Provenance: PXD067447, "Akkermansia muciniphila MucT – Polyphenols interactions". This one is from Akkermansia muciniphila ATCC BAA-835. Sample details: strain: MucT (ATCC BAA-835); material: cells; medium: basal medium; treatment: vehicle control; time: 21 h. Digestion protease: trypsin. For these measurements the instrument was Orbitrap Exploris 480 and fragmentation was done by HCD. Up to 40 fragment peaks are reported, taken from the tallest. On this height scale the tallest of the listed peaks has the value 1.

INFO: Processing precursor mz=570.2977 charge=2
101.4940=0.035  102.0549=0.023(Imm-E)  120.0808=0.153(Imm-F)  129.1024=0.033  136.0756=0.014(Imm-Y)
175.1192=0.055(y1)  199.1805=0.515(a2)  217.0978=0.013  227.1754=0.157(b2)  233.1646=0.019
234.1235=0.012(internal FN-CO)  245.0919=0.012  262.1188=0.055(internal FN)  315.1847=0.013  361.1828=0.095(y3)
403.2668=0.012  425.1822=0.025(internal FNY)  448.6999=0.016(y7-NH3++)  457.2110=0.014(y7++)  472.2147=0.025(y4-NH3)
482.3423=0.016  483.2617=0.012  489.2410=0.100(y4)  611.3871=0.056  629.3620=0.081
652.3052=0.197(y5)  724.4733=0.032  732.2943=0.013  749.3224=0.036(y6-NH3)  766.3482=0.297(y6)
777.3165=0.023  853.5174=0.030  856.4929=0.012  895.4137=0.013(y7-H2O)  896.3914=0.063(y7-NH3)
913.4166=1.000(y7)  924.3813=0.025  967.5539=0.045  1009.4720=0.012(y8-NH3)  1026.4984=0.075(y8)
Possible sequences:
1. LIFNYQGER (confident)
Modifications: none
Chemical formula: C52H78N14O15
Precursor mass error: +3.3 ppm
Backbone bonds with an ion: 7 of 8
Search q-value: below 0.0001
From protein: Enoyl-[acyl-carrier-protein] reductase [NADH] (Amuc_1642, B2UM18)
Protein's organism: Akkermansia muciniphila
Precursor neutral mass: 1138.581 Da